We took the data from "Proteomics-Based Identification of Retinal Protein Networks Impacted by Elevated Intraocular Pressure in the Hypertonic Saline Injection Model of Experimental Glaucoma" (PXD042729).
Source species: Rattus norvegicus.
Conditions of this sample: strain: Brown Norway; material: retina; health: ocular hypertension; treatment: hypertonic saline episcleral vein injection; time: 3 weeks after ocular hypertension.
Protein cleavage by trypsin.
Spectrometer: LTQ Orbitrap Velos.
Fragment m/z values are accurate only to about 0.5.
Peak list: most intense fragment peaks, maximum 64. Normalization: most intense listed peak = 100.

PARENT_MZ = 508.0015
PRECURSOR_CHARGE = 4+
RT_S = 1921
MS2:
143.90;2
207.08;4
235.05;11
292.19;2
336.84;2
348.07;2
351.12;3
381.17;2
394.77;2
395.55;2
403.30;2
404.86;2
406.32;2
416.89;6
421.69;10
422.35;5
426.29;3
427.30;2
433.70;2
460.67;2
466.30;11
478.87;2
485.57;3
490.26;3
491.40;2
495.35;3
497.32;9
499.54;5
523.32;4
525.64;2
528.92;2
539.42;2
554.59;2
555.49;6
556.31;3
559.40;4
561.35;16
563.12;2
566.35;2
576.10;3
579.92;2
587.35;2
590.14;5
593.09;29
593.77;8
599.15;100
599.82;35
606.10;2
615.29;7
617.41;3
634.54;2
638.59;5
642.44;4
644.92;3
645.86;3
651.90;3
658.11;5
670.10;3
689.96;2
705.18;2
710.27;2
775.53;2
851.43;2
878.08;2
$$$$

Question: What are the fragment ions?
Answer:
y6++ 421.69
y11+++ 466.30
y14+++ 561.35
b2+ 235.05
b3+ 348.07
b8++ 416.89
b15++ 878.08
y15-H2O+++ 593.09
a2+ 207.08
y15+++ or y9++ 599.15

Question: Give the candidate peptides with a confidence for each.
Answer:
1. SFLDGNPTFAHQYFEKK (99%)